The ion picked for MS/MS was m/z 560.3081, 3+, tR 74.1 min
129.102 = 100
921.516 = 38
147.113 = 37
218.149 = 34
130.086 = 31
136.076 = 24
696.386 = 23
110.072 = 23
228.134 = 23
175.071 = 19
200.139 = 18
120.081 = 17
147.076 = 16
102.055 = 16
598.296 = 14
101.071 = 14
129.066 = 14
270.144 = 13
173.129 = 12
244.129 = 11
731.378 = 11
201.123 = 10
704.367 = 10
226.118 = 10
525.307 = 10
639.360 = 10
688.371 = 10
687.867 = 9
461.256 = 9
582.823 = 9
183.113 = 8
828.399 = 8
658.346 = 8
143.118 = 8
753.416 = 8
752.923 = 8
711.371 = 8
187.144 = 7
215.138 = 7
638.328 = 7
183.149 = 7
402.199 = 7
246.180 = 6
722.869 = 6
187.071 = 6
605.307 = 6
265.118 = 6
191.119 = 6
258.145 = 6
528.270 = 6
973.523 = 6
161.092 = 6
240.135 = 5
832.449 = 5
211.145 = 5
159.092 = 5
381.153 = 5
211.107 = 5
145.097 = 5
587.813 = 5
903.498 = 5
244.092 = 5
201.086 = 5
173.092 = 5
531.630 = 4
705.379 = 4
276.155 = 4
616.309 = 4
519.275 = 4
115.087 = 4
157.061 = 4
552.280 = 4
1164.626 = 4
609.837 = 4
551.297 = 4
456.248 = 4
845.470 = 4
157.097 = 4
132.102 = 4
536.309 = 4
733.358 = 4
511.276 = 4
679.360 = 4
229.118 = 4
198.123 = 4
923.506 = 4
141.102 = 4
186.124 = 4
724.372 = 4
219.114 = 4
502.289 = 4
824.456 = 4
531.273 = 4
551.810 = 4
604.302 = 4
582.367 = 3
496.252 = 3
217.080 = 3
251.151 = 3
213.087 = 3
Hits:
1. SSLNLDKPLLHQDAK, very strong
Monoisotopic mass: 1677.9050 Da
Precursor mass error: -1.5 ppm
Share of listed intensity explained: 56%
Cleavages seen: 12 of 14
Source protein: Disks large-associated protein 2 (DLGAP2, Q9P1A6)
Protein's organism: Homo sapiens
Labelled peaks: 147.113 (y(1) +K); 218.149 (y(2) +A); 598.296 (y(5) +HQD); 711.371 (y(6) +L); 824.456 (y(7) +L); 921.516 (y(8) +P); 461.256 (y(8)++); 525.307 (y(9)++ +K); 1164.626 (y(10) +D); 582.823 (y(10)++); 639.360 (y(11)++ +L); 696.386 (y(12)++ +N); 752.923 (y(13)++ +L); 502.289 (y(13)+++); 175.071 (b(2) +SS); 402.199 (b(4) +LN); 609.837 (b(11)++); 731.378 (b(13)++ +QD); 129.102 (y(1)-H2O); 130.086 (y(1)-NH3); 200.139 (y(2)-H2O); 201.123 (y(2)-NH3); 903.498 (y(8)-H2O); 687.867 (y(12)-NH3++); 157.061 (b(2)-H2O); 270.144 (b(3)-H2O); 722.869 (b(13)-NH3++); 147.076 (a(2)); 381.153 (internal HQD); 704.367 (internal PLLHQD); 101.071 (Q immonium); 110.072 (H immonium); 688.371 (y(12)-NH3++ 13C)

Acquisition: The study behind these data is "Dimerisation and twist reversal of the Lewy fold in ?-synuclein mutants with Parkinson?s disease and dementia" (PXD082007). The sample derives from Homo sapiens. Experimental condition: material: brain; extract: sarkosyl-insoluble fraction; clinical group: Parkinson's disease; method: label-free LC-MS/MS, Q Exactive Plus. The protease here was trypsin. Peptides were fragmented with HCD.